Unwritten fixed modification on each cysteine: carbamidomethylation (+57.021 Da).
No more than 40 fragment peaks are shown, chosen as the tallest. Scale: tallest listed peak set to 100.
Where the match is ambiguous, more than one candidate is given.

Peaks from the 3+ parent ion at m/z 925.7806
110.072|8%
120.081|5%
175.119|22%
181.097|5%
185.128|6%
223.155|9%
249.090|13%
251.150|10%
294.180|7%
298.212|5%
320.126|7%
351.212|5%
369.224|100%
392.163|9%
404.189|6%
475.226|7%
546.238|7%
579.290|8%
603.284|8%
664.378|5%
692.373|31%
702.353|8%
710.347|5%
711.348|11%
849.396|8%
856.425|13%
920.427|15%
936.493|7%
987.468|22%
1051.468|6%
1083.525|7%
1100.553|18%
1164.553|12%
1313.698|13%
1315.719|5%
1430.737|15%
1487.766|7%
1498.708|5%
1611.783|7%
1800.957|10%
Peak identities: 110.07 -> Imm-H | 120.08 -> Imm-F | 175.12 -> y1 | 223.16 -> a2 | 251.15 -> b2 | 320.13 -> internal-M[Oxidation]AT | 392.16 -> internal-PFM[Oxidation] | 404.19 -> y4 | 475.23 -> y5 | 579.29 -> b5 | 603.28 -> y6 | 664.38 -> a6 | 692.37 -> b6 | 702.35 -> y7 | 849.40 -> y8 | 856.43 -> y9-CH4SO | 920.43 -> y9 | 936.49 -> b8 | 987.47 -> y10-CH4SO | 1051.47 -> y10 | 1083.53 -> b9 | 1100.55 -> y11-CH4SO | 1164.55 -> y11 | 1498.71 -> b13 | 1611.78 -> b14
Leading candidate: HIAQELPFM[Oxidation]ATENIIMAM[Oxidation]VQAGGDR
Estimated confidence: 0.99
Formula: C118H191N33O38S3
Bond coverage: 15 of 24
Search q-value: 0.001
Order taken from the database: H1-I2, A3-E5, P7-F8, A10-N13, G22-D24

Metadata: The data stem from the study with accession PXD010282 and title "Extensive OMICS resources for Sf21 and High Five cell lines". Organisms in this study: Spodoptera frugiperda and Trichoplusia ni. Experimental condition: strain: Sf21; material: cells; extract: tryptic peptides, high pH reversed-phase prefractionated; method: MaxQuant Andromeda peak list, HCD FTMS. Digest: trypsin. Multiply charged fragments may be listed at their singly charged m/z, since the data were charge-deconvoluted.